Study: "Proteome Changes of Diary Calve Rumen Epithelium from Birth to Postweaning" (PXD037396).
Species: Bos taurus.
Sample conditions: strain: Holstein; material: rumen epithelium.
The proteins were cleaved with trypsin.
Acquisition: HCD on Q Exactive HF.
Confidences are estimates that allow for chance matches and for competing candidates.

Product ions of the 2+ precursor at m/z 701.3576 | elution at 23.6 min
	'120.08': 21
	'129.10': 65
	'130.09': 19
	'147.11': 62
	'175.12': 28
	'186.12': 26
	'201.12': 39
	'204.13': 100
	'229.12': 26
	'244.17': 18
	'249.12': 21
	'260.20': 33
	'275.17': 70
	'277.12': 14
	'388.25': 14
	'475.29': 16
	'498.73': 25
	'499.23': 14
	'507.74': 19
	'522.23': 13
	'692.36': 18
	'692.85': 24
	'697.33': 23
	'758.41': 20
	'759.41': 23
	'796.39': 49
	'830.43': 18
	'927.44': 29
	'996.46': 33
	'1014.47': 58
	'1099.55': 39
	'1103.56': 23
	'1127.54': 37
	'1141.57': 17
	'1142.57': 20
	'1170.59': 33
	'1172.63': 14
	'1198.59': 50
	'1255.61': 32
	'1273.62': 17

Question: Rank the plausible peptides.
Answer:
1. RPGEEGAVMSLAGK, 0.99

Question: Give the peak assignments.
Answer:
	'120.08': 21 none
	'129.10': 65 y1-H2O
	'130.09': 19 y1-NH3
	'147.11': 62 y1
	'175.12': 28 none
	'186.12': 26 y2-H2O
	'201.12': 39 internal SL
	'204.13': 100 y2
	'229.12': 26 none
	'244.17': 18 none
	'249.12': 21 none
	'260.20': 33 none
	'275.17': 70 y3
	'277.12': 14 none
	'388.25': 14 y4
	'475.29': 16 y5
	'498.73': 25 b10-H2O++
	'499.23': 14 b10-NH3++
	'507.74': 19 b10++
	'522.23': 13 none
	'692.36': 18 precursor-H2O++
	'692.85': 24 precursor-NH3++
	'697.33': 23 b7
	'758.41': 20 none
	'759.41': 23 y8-NH3
	'796.39': 49 b8
	'830.43': 18 none
	'927.44': 29 b9
	'996.46': 33 b10-H2O
	'1014.47': 58 b10
	'1099.55': 39 a11
	'1103.56': 23 none
	'1127.54': 37 b11
	'1141.57': 17 none
	'1142.57': 20 none
	'1170.59': 33 a12
	'1172.63': 14 none
	'1198.59': 50 b12
	'1255.61': 32 b13
	'1273.62': 17 none

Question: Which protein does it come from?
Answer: Mitochondrial import receptor subunit TOM40 homolog (TOMM40, Q1LZB5), residues 240 to 253.

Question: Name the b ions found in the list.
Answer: b7, b8, b9, b10, b11, b12 and b13.

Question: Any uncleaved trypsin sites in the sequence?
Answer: No missed sites.